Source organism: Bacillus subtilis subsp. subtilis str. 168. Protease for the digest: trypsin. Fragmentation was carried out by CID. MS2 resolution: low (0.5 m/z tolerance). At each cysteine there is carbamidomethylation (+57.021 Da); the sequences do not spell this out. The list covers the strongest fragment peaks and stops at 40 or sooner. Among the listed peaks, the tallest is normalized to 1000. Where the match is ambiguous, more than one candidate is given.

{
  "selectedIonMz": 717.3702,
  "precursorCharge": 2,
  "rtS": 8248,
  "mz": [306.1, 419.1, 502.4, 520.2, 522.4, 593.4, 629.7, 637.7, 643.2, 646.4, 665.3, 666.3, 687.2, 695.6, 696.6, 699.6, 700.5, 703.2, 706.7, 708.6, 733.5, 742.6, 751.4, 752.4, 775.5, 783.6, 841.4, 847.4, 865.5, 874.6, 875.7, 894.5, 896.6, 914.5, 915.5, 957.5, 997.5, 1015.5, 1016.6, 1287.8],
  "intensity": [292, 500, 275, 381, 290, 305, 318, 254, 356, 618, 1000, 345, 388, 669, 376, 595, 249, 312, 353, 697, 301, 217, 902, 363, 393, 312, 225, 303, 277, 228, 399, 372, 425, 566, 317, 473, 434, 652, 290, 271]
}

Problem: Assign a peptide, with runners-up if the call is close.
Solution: [+43.0058]-VYITYGTADFLK
Estimated confidence: fairly confident, 90%

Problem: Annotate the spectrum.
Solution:
665.3	b5-H2O
751.4	y7
708.6	parent-H2O++
1015.5	y9
646.4	y11++
914.5	y8
419.1	b3
520.2	b4
894.5	b8-H2O
752.4	y7 isotope
666.3	b5-H2O isotope
915.5	y8 isotope
593.4	y5
306.1	b2
522.4	y4
1016.6	y9 isotope
502.4	b4-H2O
1287.8	b11
841.4	b7

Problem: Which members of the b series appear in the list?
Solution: b2, b3, b4, b7 and b11.

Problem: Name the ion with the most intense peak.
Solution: That peak, m/z 665.3, is b5-H2O: the first 5 residues (VYITY), charge 1+ after loss of water.

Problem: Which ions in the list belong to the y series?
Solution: y4, y5, y7, y8, y9 and y11.